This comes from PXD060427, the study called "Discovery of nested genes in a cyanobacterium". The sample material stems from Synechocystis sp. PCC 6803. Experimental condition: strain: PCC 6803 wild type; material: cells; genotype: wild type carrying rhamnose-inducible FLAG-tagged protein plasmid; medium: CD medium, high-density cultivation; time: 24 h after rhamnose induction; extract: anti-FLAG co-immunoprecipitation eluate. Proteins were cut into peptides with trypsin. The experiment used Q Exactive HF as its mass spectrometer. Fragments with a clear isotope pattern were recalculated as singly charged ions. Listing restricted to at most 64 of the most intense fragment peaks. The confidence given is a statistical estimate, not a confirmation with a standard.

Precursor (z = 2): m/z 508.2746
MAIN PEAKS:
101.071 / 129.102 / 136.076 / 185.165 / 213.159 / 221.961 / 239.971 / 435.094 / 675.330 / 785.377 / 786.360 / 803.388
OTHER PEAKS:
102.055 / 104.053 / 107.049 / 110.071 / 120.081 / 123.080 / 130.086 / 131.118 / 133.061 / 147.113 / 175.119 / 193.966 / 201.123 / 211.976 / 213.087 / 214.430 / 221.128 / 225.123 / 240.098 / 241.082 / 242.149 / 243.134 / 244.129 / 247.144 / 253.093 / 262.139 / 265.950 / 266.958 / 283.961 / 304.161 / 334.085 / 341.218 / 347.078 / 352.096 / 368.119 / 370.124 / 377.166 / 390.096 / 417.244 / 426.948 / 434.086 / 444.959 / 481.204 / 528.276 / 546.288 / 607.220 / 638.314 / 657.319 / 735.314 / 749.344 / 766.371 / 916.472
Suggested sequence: VLQEELER
Reliability: near certain
Mods: none
Formula: C43H74N12O16
Calculated mass: 1014.5346 Da
Precursor mass error: +0.1 ppm
Explained intensity: 56%
Bond coverage: 7 of 7
Protein: Nucleoid-associated protein slr1847 (slr1847, P73057)
Protein's organism: Synechocystis sp.
Precursor neutral mass: 1014.535 Da
Order not fixed by the main ion series: none
Annotated peaks: 803.388 [y6], 185.165 [a2], 675.330 [y5], 786.360 [y6-17], 785.377 [y6-18], 213.159 [b2], 101.071 [Q immonium], 175.119 [y1], 546.288 [y4], 916.472 [y7], 417.244 [y3], 304.161 [y2], 242.149 [int LQ], 341.218 [b3], 657.319 [y5-18], 102.055 [E immonium], 528.276 [y4-18], 225.123 [int EL-18], 243.134 [int EL]